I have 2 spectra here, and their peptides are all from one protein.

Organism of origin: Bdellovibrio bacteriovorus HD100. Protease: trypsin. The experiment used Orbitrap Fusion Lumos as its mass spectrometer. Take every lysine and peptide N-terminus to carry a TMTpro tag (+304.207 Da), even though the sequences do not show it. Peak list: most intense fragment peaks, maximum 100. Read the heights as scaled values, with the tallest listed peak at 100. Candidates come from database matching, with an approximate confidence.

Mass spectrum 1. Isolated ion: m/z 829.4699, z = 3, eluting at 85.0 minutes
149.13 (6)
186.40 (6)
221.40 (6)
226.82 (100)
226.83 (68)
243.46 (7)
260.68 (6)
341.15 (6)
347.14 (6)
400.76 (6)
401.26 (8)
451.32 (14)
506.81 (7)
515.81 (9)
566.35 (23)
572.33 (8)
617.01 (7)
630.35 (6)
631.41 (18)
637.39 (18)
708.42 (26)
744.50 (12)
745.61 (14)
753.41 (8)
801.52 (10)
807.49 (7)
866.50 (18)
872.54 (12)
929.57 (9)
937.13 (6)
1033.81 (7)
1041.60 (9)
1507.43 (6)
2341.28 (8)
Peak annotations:
708.42 → y4
566.35 → y2
631.41 → b4
637.39 → y3
451.32 → y1
744.50 → b5
801.52 → b6
1041.60 → y7
929.57 → b8
807.49 → y5
347.14 → int. GTMG
Top candidate: GLGVLGAGTMGGGIAYVAADK [0.99]

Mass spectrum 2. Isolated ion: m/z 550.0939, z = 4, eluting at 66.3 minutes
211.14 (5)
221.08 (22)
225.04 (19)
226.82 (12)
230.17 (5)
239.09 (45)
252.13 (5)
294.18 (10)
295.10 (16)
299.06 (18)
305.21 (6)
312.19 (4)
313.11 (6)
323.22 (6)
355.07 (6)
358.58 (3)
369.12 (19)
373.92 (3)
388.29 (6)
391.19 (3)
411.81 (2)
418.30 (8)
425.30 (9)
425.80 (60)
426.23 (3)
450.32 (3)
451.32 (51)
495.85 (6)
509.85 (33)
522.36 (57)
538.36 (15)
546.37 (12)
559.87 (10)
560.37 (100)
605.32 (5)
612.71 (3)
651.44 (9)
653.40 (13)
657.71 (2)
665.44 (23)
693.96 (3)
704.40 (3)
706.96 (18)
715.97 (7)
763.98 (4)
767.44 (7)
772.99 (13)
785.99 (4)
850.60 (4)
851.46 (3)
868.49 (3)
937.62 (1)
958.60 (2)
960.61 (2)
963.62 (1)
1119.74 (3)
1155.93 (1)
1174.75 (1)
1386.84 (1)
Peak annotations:
560.37 → b5^2
425.80 → b2^2
522.36 → y2
451.32 → y1
509.85 → b4^2
665.44 → b7^2
706.96 → b8-H2O^2
772.99 → b9^2
653.40 → y3
294.18 → int. TPL-H2O
418.30 → b1
715.97 → b8^2
767.44 → y4
305.21 → whole tag
211.14 → int. PL
850.60 → b2
312.19 → int. TPL
763.98 → b9-H2O^2
426.23 → y5-NH3^2
868.49 → y5
851.46 → y5-NH3
1119.74 → b5
Top candidate: LKPATPLTNMAK [0.99]

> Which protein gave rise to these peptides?
enoyl-CoA hydratase (Bd1836, Q6MM12).

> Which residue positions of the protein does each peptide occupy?
GLGVLGAGTMGGGIAYVAADK (320-340), LKPATPLTNMAK (699-710).

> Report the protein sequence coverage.
Out of 717 residues, 33; that is 5%.